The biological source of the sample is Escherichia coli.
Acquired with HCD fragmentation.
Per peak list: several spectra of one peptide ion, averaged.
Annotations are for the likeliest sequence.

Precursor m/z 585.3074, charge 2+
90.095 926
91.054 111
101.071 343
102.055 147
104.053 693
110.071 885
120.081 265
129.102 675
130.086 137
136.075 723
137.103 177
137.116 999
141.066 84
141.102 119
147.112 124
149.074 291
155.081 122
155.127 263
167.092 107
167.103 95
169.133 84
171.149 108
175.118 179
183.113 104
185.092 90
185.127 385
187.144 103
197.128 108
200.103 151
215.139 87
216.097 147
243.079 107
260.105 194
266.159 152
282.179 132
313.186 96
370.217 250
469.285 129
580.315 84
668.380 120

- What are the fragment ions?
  {"155.127": "y1", "370.217": "y3", "469.285": "y4", "668.380": "y6", "260.105": "b2", "137.116": "y1-H2O", "266.159": "y2-NH3", "580.315": "y5-NH3", "243.079": "b2-NH3", "101.071": "Q immonium", "102.055": "E immonium", "104.053": "M immonium"}

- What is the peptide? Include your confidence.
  {"MQELAQVSQK[Label:13C(6)15N(2)]": 0.99}